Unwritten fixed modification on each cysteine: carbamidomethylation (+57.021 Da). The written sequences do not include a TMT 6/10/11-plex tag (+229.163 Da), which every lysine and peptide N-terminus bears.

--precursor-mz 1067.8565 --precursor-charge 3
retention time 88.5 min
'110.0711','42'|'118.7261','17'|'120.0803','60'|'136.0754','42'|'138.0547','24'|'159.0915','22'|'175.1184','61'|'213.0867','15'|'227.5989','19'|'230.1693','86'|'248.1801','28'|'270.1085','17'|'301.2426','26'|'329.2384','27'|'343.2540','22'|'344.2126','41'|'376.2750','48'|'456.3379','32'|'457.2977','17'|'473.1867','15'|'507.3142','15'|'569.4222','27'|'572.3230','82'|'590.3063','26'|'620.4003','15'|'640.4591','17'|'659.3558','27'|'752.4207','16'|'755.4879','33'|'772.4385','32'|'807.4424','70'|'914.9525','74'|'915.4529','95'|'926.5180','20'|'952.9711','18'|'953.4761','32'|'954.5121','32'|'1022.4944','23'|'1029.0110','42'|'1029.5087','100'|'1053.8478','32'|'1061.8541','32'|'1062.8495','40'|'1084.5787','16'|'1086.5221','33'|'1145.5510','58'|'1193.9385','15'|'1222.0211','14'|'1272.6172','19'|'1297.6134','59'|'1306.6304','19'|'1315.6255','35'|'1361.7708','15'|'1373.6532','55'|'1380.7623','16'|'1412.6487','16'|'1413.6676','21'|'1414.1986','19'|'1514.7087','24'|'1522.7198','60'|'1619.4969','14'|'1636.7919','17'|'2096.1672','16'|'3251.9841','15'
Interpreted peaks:
y(1): 175.1184
y(5): 590.3063
y(9): 1022.4944
y(11): 1297.6134
y(12): 1412.6487
y(15)++: 914.9525
y(17)++: 1029.0110
y(18)++: 1086.5221
y(22)++: 1315.6255
b(1): 344.2126
b(2): 457.2977
b(3): 572.3230
b(4): 659.3558
b(5): 772.4385
b(8): 1145.5510
b(10): 1373.6532
b(14)++: 952.9711
b(20)++: 1306.6304
precursor-H2O+++: 1061.8541
internal-EDLD: 473.1867
F immonium: 120.0803
cleaved tag: 230.1693
y(15)++ M+1: 915.4529
b(14)++ M+1: 953.4761
y(17)++ M+1: 1029.5087
Sequence: NLDSLEEDLDFLRDQFTTTEVNMAR
Chance of being right: 99%
Modified residues: only the fixed ones
Monoisotopic mass: 3200.5499 Da
Bond coverage: 13 of 24
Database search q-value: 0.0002
Source protein: Prefoldin subunit 3 (Vbp1, P61759)
Taxon: Mus musculus
Observed mass: 3200.548 Da
Residues whose order the peaks leave open: L9-D10, F11-R13, Q15-F16, T17-E20, V21-A24

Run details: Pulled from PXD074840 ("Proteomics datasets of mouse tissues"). Sample organism: Mus musculus. Sample details: strain: C57BL/6N; sex: male and female mixed in TMT set. Proteolysis was carried out with trypsin. These are HCD spectra acquired on Orbitrap Exploris 240.